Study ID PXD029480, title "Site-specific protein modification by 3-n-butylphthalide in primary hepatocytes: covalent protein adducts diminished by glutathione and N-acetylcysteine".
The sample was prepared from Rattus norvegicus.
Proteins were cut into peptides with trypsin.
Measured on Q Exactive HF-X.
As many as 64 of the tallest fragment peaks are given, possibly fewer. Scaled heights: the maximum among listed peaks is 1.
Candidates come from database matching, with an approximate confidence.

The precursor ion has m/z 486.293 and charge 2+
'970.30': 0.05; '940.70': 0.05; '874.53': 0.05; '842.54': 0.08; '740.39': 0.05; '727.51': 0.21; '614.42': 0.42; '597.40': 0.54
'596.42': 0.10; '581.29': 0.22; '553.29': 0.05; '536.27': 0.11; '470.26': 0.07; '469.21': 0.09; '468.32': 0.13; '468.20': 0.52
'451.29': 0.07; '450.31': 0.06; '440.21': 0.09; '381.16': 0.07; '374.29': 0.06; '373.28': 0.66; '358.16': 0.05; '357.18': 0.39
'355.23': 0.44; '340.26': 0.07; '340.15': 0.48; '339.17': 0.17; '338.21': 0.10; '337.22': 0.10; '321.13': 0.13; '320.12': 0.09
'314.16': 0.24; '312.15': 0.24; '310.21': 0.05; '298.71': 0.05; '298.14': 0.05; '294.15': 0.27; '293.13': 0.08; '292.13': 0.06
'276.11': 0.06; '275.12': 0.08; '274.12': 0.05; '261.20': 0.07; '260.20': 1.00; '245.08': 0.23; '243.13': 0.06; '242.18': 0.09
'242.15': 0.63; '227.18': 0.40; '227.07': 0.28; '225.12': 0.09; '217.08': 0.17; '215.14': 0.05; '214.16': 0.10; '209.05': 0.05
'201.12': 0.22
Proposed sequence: EDLQILIK, high
Modifications: none | Elemental formula: C44H78N10O14 | Cleavages seen: 5 of 7 | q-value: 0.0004 | Protein: Aconitate hydratase, mitochondrial (Aco2, Q9ER34) | Species: Rattus norvegicus | Cleavage: one end was not made by the enzyme | Stretches of unproven order: Q4-I5, I7-K8
Ions assigned: 217.08 = a(2) | 227.07 = b(2)-H2O | 242.15 = internal LQ | 245.08 = b(2) | 260.20 = y(2) | 340.15 = b(3)-H2O | 340.26 = internal ILI | 357.18 = internal DLQ | 358.16 = b(3) | 373.28 = y(3) | 468.20 = b(4)-H2O | 468.32 = internal LQIL | 470.26 = internal DLQI | 581.29 = b(5)-H2O | 597.40 = y(5)-NH3 | 614.42 = y(5) | 727.51 = y(6) | 842.54 = y(7)